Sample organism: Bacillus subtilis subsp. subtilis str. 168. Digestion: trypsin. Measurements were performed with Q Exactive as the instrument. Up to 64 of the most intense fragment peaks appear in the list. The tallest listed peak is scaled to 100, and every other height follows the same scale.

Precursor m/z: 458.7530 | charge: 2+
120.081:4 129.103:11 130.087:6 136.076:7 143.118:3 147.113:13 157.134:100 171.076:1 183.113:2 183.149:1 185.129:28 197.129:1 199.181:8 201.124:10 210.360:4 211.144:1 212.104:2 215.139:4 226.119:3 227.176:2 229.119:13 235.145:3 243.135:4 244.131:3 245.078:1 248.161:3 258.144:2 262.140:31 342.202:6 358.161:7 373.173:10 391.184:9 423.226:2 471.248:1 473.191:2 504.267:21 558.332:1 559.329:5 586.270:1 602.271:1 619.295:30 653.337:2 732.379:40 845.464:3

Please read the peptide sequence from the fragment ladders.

At charge 2+, a precursor m/z of 458.7530 gives a neutral mass of 915.491 Da.

From the C-terminus, the y series, with water plus one proton (19.018) as its origin:
y1 147.113: +128.095 = K
y2 262.140: +115.027 = D
y3 391.184: +129.044 = E
y4 504.267: +113.083 = L/I
y5 619.295: +115.028 = D
y6 732.379: +113.084 = L/I
y7 845.464: +113.085 = L/I
End of the y ladder to MH+: 71.03 = A

The peptide assignment is ALIDLEDK, for which the calculated mass is 915.491 Da. The steps do not tell L from I, so the letters chosen there are not shown by the ladders.

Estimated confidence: high
Fragment assignments:
147.113  y1+
262.140  y2+
391.184  y3+
504.267  y4+
619.295  y5+
732.379  y6+
845.464  y7+
185.129  b2+
129.103  y1-H2O+
130.087  y1-NH3+
244.131  y2-H2O+
373.173  y3-H2O+
602.271  y5-NH3+
157.134  a2+
199.181  int LI-CO
201.124  int ID-CO
215.139  int LE-CO
227.176  int LI
229.119  int ID
243.135  int LE
245.078  int ED
342.202  int LID
358.161  int DLE
471.248  int IDLE
473.191  int DLED